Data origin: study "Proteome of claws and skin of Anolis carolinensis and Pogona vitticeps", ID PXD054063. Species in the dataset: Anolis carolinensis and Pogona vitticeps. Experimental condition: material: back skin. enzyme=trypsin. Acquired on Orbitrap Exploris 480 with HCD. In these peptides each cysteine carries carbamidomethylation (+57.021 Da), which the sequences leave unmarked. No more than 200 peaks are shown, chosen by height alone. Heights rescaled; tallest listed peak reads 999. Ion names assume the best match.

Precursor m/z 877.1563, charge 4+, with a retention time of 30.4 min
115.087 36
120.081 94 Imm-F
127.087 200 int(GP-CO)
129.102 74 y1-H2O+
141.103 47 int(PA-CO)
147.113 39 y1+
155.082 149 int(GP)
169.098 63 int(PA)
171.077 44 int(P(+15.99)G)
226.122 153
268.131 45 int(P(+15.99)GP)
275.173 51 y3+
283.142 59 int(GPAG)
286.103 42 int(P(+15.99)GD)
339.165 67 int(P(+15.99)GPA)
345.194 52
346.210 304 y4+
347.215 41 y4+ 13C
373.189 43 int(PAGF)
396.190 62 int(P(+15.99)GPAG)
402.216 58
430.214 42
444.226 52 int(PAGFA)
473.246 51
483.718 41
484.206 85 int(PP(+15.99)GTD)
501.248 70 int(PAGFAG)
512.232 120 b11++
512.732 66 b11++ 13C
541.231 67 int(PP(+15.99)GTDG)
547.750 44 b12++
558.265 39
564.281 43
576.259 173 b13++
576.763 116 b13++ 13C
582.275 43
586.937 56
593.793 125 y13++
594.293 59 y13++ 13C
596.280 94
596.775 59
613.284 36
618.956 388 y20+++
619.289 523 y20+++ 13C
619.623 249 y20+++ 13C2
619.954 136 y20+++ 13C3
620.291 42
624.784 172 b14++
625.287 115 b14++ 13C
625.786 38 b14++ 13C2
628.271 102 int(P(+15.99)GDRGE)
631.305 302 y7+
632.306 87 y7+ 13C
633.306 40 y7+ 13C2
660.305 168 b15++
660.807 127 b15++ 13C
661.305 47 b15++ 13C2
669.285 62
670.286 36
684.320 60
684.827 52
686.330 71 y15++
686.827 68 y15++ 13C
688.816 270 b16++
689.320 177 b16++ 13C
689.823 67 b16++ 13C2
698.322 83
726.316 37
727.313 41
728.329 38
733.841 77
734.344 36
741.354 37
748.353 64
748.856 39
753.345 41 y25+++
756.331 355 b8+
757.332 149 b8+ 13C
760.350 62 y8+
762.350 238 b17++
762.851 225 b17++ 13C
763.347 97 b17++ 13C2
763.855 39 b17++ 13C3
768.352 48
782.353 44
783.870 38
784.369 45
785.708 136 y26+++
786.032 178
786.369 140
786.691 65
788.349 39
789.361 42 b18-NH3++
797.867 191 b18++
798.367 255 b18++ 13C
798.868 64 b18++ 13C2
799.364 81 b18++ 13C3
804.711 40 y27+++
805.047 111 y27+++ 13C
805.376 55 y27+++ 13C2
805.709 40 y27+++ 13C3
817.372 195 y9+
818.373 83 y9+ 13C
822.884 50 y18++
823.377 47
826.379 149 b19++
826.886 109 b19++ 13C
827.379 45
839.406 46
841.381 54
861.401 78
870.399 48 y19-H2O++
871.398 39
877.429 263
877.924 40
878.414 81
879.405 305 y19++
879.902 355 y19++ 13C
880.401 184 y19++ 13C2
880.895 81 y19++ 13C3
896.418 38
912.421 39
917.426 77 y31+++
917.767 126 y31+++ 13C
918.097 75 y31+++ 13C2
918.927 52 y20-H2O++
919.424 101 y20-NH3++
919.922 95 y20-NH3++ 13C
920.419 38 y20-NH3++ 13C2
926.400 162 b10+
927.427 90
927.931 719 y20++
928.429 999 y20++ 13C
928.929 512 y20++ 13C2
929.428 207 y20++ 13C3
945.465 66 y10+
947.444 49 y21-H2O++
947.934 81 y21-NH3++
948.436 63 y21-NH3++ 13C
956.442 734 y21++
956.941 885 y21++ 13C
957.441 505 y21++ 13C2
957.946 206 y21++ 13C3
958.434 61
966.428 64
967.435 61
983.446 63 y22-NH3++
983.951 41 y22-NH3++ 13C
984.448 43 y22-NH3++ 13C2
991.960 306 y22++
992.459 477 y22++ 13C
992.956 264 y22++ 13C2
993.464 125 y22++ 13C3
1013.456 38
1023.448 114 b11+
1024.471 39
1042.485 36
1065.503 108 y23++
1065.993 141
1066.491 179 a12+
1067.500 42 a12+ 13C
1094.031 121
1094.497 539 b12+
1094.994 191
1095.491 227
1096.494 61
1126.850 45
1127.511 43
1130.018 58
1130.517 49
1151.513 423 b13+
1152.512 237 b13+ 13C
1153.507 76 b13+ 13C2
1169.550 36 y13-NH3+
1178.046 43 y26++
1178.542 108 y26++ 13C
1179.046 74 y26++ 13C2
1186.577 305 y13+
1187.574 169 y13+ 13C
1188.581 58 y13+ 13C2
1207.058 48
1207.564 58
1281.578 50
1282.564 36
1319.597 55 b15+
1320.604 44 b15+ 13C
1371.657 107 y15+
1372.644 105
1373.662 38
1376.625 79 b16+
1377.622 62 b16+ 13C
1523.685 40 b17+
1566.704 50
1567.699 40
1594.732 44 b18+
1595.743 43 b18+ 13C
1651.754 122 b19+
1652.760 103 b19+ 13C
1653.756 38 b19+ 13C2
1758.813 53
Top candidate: GAP(+15.99)GDRGEP(+15.99)GPAGPAGFAGPP(+15.99)GTDGQP(+15.99)GAKGEP(+15.99)GDAGAK
Conf.: 55%
Neutral mass: 3504.596 Da